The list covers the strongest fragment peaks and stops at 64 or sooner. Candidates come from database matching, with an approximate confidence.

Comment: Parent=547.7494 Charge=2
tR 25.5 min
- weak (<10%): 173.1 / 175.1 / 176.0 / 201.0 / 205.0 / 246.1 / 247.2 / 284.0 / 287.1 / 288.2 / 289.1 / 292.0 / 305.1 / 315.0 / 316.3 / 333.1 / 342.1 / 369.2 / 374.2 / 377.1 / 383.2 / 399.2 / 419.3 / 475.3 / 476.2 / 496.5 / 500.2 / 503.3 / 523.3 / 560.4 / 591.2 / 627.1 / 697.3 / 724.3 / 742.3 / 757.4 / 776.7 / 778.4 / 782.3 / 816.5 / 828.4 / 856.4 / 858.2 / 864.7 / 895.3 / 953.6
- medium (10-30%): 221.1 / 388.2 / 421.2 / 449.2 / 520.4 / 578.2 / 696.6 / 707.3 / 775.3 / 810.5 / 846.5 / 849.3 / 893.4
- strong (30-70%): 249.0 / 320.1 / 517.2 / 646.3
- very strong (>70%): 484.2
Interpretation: [Gln->pyro-Glu]-QHAEEEAAAR (prob. 0.99)
Chemical formula: C44H67N15O18
Calculated monoisotopic mass: 1093.4789 Da
Intensity explained: 51%
Bonds covered: 8 of 9
Stretches of unproven order: Q1-H2
Peaks accounted for: {"175.1": "y1", "221.1": "a2", "246.1": "y2", "249.0": "b2", "320.1": "b3", "388.2": "y4", "421.2": "a4", "449.2": "b4", "500.2": "y5-NH3", "517.2": "y5", "578.2": "b5", "646.3": "y6", "707.3": "b6", "757.4": "y7-H2O", "775.3": "y7", "778.4": "b7", "828.4": "y8-H2O", "846.5": "y8", "849.3": "b8"}

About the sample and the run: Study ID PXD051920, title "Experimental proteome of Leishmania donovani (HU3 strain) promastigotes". The biological source of the sample is Leishmania donovani. Mid-log promastigotes lysed in SDS/urea buffer; S-Trap trypsin digestion or short-run SDS-PAGE in-gel digestion with trypsin or chymotrypsin; C18 desalting; nanoLC (180 min gradient, C18) on LTQ-Orbitrap Velos Pro, top-20 DDA with dynamic exclusion. Conditions of this sample: strain: HU3; material: promastigote cells; time: mid-logarithmic growth phase; medium: RPMI with 10% fetal bovine serum and hemin. Proteolysis was carried out with trypsin. MS used: LTQ Orbitrap Velos. Fragment m/z values are accurate only to about 0.5.